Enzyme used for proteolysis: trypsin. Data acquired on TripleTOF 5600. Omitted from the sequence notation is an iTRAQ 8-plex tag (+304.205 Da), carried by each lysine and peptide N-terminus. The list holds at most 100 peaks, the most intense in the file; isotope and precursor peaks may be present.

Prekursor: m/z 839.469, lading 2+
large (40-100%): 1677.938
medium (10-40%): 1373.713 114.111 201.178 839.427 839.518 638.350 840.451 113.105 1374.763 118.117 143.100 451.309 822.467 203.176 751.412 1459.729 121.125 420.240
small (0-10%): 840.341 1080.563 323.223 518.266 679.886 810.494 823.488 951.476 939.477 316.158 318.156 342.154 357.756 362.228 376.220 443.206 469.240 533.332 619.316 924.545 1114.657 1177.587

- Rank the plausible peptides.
  GFELAEEFK (prob. 99%)

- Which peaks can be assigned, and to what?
  * 114.111 = reporter ion
* 638.350 = b3
* 113.105 = reporter ion
* 118.117 = reporter ion
* 451.309 = y1
* 822.467 = b5
* 751.412 = b4
* 420.240 = y4-NH3++
* 1080.563 = b7
* 951.476 = b6
* 362.228 = b1
* 443.206 = internal ELAE

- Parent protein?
  Pyruvate/ketoisovalerate oxidoreductases common subunit gamma (TEU_08725, A0A097QVB2), residues 174 to 182.

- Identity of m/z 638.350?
  At m/z 638.350 the ion is b3, which denotes the first 3 residues (GFE), charge 1+.

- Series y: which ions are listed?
  y1.